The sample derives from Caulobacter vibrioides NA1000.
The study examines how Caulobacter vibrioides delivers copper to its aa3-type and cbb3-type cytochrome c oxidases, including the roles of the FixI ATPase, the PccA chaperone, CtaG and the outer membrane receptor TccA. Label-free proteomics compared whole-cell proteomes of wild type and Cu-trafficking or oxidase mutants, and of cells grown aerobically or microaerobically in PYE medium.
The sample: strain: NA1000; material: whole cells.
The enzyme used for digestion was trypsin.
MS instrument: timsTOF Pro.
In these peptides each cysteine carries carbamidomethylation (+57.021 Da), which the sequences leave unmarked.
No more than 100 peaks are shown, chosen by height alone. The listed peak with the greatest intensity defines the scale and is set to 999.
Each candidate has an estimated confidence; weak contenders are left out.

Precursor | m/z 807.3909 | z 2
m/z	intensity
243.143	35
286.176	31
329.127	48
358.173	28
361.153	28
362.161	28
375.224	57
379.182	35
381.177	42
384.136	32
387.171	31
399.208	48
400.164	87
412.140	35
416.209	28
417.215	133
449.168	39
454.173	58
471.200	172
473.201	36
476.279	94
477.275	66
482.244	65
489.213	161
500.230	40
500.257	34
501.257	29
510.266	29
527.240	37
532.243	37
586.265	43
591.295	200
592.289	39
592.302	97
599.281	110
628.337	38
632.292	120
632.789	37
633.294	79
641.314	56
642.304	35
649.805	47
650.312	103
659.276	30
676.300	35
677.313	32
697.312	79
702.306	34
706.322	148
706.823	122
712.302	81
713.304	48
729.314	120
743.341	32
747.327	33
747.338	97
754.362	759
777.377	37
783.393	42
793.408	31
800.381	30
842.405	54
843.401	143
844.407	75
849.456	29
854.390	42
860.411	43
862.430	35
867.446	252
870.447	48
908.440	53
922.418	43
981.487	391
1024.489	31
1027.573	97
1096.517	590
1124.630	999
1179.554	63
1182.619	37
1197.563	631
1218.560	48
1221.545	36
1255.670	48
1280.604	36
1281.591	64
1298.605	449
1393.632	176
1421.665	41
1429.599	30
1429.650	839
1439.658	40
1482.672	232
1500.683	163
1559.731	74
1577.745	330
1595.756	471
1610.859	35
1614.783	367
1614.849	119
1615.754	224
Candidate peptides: {"LAMTTDNIYDTVEK": 0.99}
Precursor error: +1.1 ppm; Matched intensity: 52%; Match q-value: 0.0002; Taxon: Caulobacter vibrioides; Measured neutral mass: 1612.767 Da; Cleavage: one end was not made by the enzyme
Annotation:
375.224,y(3) +VEK
476.279,y(4) +T
591.295,y(5) +D
754.362,y(6) +Y
867.446,y(7) +I
981.487,y(8) +N
1096.517,y(9) +D
1197.563,y(10) +T
599.281,y(10)²⁺
1298.605,y(11) +T
649.805,y(11)²⁺
1429.650,y(12) +M
1500.683,y(13) +A
417.215,b(4)
747.338,b(7) +TDN
860.411,b(8) +I
482.244,y(8)-H2O²⁺
1179.554,y(10)-H2O
1280.604,y(11)-H2O
1281.591,y(11)-NH3
706.322,y(12)-H2O²⁺
1482.672,y(13)-H2O
399.208,b(4)-H2O
500.257,b(5)-H2O
729.314,b(7)-H2O
842.405,b(8)-H2O
843.401,b(8)-NH3
1221.545,b(11)-H2O
449.168,internal MTTD
592.302,y(5) 13C
706.823,y(12)-H2O²⁺ 13C
844.407,b(8)-NH3 13C